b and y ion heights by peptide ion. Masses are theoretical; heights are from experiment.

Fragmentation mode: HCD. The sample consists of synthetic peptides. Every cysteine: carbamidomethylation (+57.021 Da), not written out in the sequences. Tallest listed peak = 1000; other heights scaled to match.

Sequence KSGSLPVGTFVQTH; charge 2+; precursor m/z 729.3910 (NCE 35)
156.077;1000 = y1
216.134;81 = b2
257.124;518 = y2
273.156;41 = b3
360.188;65 = b4
385.183;201 = y3
414.235;32 = b9++
473.272;311 = b5
484.251;262 = y4
487.769;12 = b10++
493.259;47 = y9++
537.303;12 = b11++
570.325;32 = b6
601.332;165 = b12++
631.320;85 = y5
669.393;72 = b7
726.414;29 = b8
732.367;40 = y6
789.389;196 = y7
827.462;72 = b9
888.457;52 = y8
974.531;96 = b10
985.510;484 = y9
1073.599;75 = b11
1098.594;31 = y10
1185.626;9 = y11
1201.658;44 = b12
1242.648;27 = y12
1302.705;26 = b13
1329.680;35 = y13

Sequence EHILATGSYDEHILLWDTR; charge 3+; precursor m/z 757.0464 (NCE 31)
175.119;78 = y1
267.109;1000 = b2
276.167;930 = y2
380.193;677 = b3
391.194;117 = y3
493.277;118 = b4
527.296;60 = y8++
564.314;83 = b5
577.273;188 = y4
591.817;44 = y9++
649.330;21 = y10++
665.362;26 = b6
677.307;82 = b12++
690.357;241 = y5
730.862;31 = y11++
733.849;38 = b13++
774.378;27 = y12++
802.889;106 = y13++
803.441;439 = y6
809.415;24 = b8
853.413;223 = y14++
888.931;276 = y15++
916.525;198 = y7
945.473;264 = y16++
972.479;13 = b9
997.486;24 = b17++
1002.015;142 = y17++
1053.584;93 = y8
1087.505;119 = b10
1182.627;62 = y9
1297.654;48 = y10
1460.717;38 = y11

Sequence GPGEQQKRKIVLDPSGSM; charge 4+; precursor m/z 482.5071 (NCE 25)
150.058;1000 = y1
155.081;68 = b2
237.090;204 = y2
341.146;35 = b4
445.602;49 = b12+++
483.944;167 = b13+++
516.295;92 = b14+++
545.306;241 = b15+++
564.313;667 = b16+++
572.642;31 = y15+++
593.323;916 = b17+++
667.899;84 = b12++
725.412;500 = b13++
817.455;62 = b15++
845.965;483 = b16++

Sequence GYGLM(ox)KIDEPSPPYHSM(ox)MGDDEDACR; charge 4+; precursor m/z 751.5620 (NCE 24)
221.092;153 = b2
278.114;89 = b3
406.187;50 = y3
512.244;99 = b9++
521.214;49 = y4
560.771;95 = b10++
599.561;526 = y15+++
604.287;108 = b11++
650.256;46 = y5
660.922;423 = y17+++
720.253;54 = y12++
765.283;46 = y6
850.311;184 = y14++
894.439;99 = b8
898.837;1000 = y15++
928.385;356 = y24+++
942.353;154 = y16++
990.880;298 = y17++
1023.482;379 = b9
1207.566;98 = b11

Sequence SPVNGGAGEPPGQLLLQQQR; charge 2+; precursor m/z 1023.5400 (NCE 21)
175.119;33 = y1
284.160;15 = b3
303.178;24 = y2
398.203;41 = b4
431.236;69 = y3
455.225;15 = b5
512.246;15 = b6
559.295;93 = y4
583.283;66 = b7
639.370;116 = y11++
640.305;23 = b8
672.379;70 = y5
769.348;725 = b9
785.463;45 = y6
824.942;28 = y16++
866.400;22 = b10
881.963;82 = y17++
898.547;41 = y7
931.498;43 = y18++
980.024;22 = y19++
1083.627;14 = y9
1148.533;23 = b13
1180.680;54 = y10
1261.617;36 = b14
1277.732;1000 = y11
1374.701;36 = b15
1406.775;26 = y12
1463.797;85 = y13
1487.785;38 = b16
1534.834;31 = y14
1591.855;24 = y15
1615.844;32 = b17
1648.877;35 = y16
1762.919;18 = y17
1871.961;10 = b19

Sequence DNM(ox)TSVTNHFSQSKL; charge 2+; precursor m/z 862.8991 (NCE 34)
230.077;1000 = b2
260.197;499 = y2
347.229;449 = y3
377.113;864 = b3
475.287;126 = y4
478.160;161 = b4
562.320;473 = y5
674.846;76 = y12++
709.388;399 = y6
748.364;162 = y13++
846.447;462 = y7
960.490;247 = y8
1061.537;613 = y9
1160.606;221 = y10
1247.638;394 = y11
1348.686;208 = y12

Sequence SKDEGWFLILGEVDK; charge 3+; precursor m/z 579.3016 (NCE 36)
147.113;333 = y1
216.134;60 = b2
262.140;512 = y2
331.161;57 = b3
361.208;362 = y3
490.251;118 = y4
517.300;209 = y9++
547.272;1000 = y5
660.356;998 = y6
703.305;248 = b6
773.440;475 = y7
850.373;387 = b7
886.524;173 = y8
963.457;307 = b8
1076.541;57 = b9

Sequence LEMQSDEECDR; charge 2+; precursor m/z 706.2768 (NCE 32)
175.119;163 = y1
243.134;806 = b2
290.146;59 = y2
374.174;64 = b3
412.148;5 = y6++
450.177;143 = y3
502.233;14 = b4
519.693;27 = y8++
579.219;168 = y4
585.214;70 = y9++
589.265;12 = b5
708.262;267 = y5
823.289;273 = y6
910.321;1000 = y7
1038.379;333 = y8
1169.420;486 = y9
1298.462;62 = y10

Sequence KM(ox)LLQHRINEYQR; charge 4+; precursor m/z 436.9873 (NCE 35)
175.119;384 = y1
195.114;87 = b3++
233.624;16 = y3++
276.138;50 = b2
303.178;518 = y2
308.513;19 = b7+++
372.528;121 = y8+++
384.222;42 = b9+++
389.222;159 = b3
427.236;18 = b10+++
452.909;42 = y10+++
462.266;56 = b7++
466.241;406 = y3
489.759;307 = y7++
490.604;46 = y11+++
502.306;123 = b4
524.277;28 = b12+++
539.616;22 = y12+++
558.289;1000 = y8++
575.829;47 = b9++
595.283;110 = y4
622.318;453 = y9++
630.364;26 = b5
640.351;51 = b10++
678.860;283 = y10++
709.326;87 = y5
735.402;46 = y11++
822.410;77 = y6

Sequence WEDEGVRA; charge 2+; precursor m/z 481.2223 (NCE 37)
246.156;112 = y2
316.129;48 = b2
345.224;50 = y3
402.246;545 = y4
531.289;859 = y5
646.315;1000 = y6
775.358;832 = y7

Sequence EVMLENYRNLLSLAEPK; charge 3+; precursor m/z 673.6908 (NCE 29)
147.113;71 = y1
229.118;308 = b2
244.166;653 = y2
360.159;81 = b3
373.208;28 = y3
444.245;110 = y4
473.243;14 = b4
557.329;78 = y5
570.840;40 = y10++
631.814;13 = b10++
644.361;463 = y6
652.372;132 = y11++
709.394;391 = y12++
757.445;216 = y7
773.915;926 = y13++
830.457;732 = y14++
870.529;14 = y8
888.453;14 = b15++
895.977;1000 = y15++
945.511;23 = y16++
984.572;36 = y9
1035.493;13 = b8
1149.536;13 = b9
1417.780;43 = y12

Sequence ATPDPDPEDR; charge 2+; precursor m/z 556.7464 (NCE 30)
173.092;123 = b2
175.119;45 = y1
270.145;2 = b3
290.146;41 = y2
316.138;2 = y5++
364.664;450 = y6++
385.172;5 = b4
422.178;63 = y7++
470.704;1000 = y8++
516.241;480 = y4
521.228;53 = y9++
631.268;38 = y5
728.321;940 = y6
843.348;107 = y7
940.401;211 = y8